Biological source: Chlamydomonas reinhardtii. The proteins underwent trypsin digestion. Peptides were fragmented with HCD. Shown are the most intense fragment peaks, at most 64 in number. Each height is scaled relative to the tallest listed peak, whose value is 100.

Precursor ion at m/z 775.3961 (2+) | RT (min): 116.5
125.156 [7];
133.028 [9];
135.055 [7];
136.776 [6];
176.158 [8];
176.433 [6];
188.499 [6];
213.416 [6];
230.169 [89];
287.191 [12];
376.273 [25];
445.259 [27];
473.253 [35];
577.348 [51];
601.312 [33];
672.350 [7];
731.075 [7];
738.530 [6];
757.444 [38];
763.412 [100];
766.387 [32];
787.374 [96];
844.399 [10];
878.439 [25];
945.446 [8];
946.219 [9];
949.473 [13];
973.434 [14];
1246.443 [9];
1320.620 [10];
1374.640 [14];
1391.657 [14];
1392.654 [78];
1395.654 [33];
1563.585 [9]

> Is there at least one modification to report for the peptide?
Yes (a TMT 6/10/11-plex tag on the N-terminus and a TMT 6/10/11-plex tag on K12).

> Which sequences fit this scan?
1) (tmt)-GGEQADGEGGSK(tmt)	99%

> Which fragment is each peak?
376.273 [y1], 577.348 [y4], 763.412 [y6], 878.439 [y7], 949.473 [y8], 287.191 [b1], 473.253 [b3], 601.312 [b4], 672.350 [b5], 787.374 [b6], 844.399 [b7], 973.434 [b8], 445.259 [a3], 945.446 [a8], 766.387 [p-H2O 2+], 230.169 [whole tag]

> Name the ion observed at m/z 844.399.
Identity of m/z 844.399: b7 - the first 7 residues (GGEQADG), charge 1+.

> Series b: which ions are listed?
b1, b3, b4, b5, b6, b7 and b8.

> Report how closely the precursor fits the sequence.
Since the calculated m/z is 775.3966, the error works out to -0.6 ppm.